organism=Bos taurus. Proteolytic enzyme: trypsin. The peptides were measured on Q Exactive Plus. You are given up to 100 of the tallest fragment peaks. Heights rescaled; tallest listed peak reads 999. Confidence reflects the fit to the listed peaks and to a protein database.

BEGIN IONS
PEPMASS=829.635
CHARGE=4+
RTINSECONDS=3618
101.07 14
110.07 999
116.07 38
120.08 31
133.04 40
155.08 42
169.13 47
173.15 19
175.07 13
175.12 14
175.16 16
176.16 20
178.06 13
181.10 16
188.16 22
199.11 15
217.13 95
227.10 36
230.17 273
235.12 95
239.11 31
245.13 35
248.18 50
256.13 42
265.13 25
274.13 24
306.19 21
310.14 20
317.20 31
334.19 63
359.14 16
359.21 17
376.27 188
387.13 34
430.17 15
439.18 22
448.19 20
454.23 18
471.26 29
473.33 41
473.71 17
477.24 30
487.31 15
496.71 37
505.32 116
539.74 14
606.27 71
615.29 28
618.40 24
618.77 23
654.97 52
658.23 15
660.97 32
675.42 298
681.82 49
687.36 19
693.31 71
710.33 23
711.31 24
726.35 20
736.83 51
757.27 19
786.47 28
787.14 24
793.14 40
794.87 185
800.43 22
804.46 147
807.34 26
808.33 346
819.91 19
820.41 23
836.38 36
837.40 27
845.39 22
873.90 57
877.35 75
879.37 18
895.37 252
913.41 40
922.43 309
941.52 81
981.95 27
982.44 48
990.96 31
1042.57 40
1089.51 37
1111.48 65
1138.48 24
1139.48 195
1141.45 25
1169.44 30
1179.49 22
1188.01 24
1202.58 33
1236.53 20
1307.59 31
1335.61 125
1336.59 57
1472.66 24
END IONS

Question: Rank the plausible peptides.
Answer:
- (tmt)-SC(cam)ESN(deam)SPFPVHPGTPEC(cam)C(cam)THEGLEK(tmt) (99%)

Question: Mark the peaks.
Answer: {"110.07": "imm. H", "120.08": "imm. F", "133.04": "imm. C(cam)", "155.08": "PG internal", "181.10": "TP-H2O internal", "199.11": "TP internal", "217.13": "PF-CO internal", "227.10": "PE internal", "230.17": "cleaved tag", "235.12": "HP internal", "239.11": "TH internal", "245.13": "PF internal", "256.13": "PGT internal", "317.20": "b1", "334.19": "PVH internal", "376.27": "y1", "387.13": "PEC(cam) internal", "471.26": "y6++", "477.24": "b2", "487.31": "y2-H2O", "505.32": "y2", "606.27": "b3", "615.29": "y14+++", "618.40": "y3", "660.97": "y15+++", "675.42": "y4", "681.82": "y9++", "693.31": "b4", "726.35": "y17+++", "736.83": "b11++", "794.87": "y11++", "804.46": "y5", "808.33": "b5", "836.38": "y12-H2O++", "845.39": "y12++", "873.90": "y13++", "877.35": "b6-H2O", "895.37": "b6", "913.41": "y14-H2O++", "922.43": "y14++", "941.52": "y6", "981.95": "y15-H2O++", "982.44": "y15-NH3++", "990.96": "y15++", "1042.57": "y7", "1139.48": "b8", "1179.49": "b19-NH3++", "1188.01": "b19++", "1236.53": "b9", "1335.61": "b10", "1472.66": "b11"}

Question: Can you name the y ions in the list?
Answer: y1, y2, y3, y4, y5, y6, y7, y9, y11, y12, y13, y14, y15 and y17.

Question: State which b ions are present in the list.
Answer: b1, b2, b3, b4, b5, b6, b8, b9, b10, b11 and b19.